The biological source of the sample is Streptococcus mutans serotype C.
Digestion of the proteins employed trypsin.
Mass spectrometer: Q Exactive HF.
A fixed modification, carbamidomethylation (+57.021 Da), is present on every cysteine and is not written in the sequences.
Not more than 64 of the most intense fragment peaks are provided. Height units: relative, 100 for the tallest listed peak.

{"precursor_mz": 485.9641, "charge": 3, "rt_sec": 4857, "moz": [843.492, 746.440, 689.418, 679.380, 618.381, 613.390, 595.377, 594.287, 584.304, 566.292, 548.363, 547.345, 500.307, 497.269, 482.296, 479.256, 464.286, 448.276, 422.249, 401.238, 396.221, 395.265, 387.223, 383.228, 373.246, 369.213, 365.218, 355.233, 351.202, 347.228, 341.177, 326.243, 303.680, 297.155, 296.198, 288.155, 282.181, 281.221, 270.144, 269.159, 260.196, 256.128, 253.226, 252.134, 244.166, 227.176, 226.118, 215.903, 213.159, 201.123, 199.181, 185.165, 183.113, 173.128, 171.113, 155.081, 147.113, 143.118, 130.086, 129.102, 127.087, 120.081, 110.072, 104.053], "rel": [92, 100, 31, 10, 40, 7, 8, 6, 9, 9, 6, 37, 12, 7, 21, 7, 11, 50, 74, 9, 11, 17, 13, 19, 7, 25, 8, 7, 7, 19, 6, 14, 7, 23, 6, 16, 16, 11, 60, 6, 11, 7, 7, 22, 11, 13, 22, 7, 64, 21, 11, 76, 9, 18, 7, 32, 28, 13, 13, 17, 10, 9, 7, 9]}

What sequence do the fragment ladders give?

Precursor (3+) at m/z 485.9641: neutral mass 1454.870 Da.

The y ladder begins at 19.018 (water plus a proton) and is read from the C-terminus:
y1 147.113: +128.095 = K
y2 260.196: +113.083 = L/I
y3 347.228: +87.032 = S
y4 448.276: +101.048 = T
y5 547.345: +99.069 = V
y6 618.381: +71.036 = A
y7 689.418: +71.037 = A
y8 746.440: +57.022 = G
y9 843.492: +97.052 = P
Remainder from the last y ion to MH+: 612.39 = a stretch of undetermined residues

In the b series, reading runs from the N-terminus and begins at a proton (1.007):
b2 213.159: +212.152 = maybe L/I + V; order not shown
b3 326.243: +113.084 = L/I
b5 500.307: +174.064 = perhaps S + S
b6 613.390: +113.083 = L/I

Together the steps give (212.152 Da)L(174.064 Da)LPGAAVTSLK, with each open stretch written as its mass. Any L could be I.

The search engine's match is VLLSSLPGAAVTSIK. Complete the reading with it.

212.152 Da is VL, whose residues add up to 212.152.
174.064 Da is SS, whose residues add up to 174.064.
Calculated mass 1454.871 Da; observed 1454.870 Da.

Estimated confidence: 99%
Ions assigned: int. PG-CO (127.087), y1-H2O (129.102), y1-NH3 (130.086), int. AV-CO (143.118), y1 (147.113), int. PG (155.081), int. AV (171.113), int. LS-CO (173.128), int. LS-H2O (183.113), a2 (185.165), int. LL-CO (199.181), int. LS (201.123), b2 (213.159), int. PGA (226.118), int. LL (227.176), y2 (260.196), int. LSS-H2O (270.144), int. LSS (288.155), int. PGAA (297.155), b3 (326.243), y3 (347.228), b4-H2O (395.265), int. PGAAV (396.221), int. LLSS (401.238), y9++ (422.249), y4 (448.276), b5-H2O (482.296), int. PGAAVT (497.269), b5 (500.307), y5 (547.345), b6-H2O (595.377), b6 (613.390), y6 (618.381), y7 (689.418), y8 (746.440), y9 (843.492)